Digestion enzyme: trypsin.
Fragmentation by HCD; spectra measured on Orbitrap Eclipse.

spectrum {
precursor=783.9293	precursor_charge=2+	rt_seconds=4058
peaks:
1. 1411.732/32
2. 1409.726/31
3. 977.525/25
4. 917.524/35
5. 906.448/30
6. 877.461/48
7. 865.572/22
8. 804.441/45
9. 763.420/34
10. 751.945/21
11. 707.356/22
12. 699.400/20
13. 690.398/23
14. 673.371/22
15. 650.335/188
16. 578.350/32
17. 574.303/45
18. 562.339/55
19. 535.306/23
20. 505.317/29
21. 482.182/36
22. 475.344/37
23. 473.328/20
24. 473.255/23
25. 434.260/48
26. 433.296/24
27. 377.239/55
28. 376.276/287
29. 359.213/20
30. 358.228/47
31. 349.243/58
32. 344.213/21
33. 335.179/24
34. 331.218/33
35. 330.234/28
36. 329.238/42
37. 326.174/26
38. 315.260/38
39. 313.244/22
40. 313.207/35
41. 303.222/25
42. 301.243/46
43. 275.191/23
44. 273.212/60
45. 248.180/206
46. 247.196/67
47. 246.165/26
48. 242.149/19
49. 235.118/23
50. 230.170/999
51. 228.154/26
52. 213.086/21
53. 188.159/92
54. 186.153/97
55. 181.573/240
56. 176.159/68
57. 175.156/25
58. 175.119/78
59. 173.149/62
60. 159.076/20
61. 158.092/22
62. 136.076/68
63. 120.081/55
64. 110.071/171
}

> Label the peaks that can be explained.
376.276: y1 +K[TMT6plex] | 505.317: y2 +E | 562.339: y3 +G | 690.398: y4 +Q | 804.441: y5 +N | 917.524: y6 +L | 377.239: b1 +[TMT6plex]-F | 434.260: b2 +G | 535.306: b3 +T | 650.335: b4 +D | 763.420: b5 +L | 877.461: b6 +N | 673.371: y4-NH3 | 349.243: a1 | 120.081: F immonium | 230.170: whole tag

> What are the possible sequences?
[TMT6plex]-FGTDLNQGEK[TMT6plex] [0.99]

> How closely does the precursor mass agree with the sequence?
Computed m/z 783.9300, giving -0.9 ppm error.

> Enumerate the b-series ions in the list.
b1, b2, b3, b4, b5 and b6.

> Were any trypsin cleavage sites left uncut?
Count: 0.

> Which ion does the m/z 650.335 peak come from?
Peak at m/z 650.335, assigned b4: the first 4 residues (FGTD), charge 1+.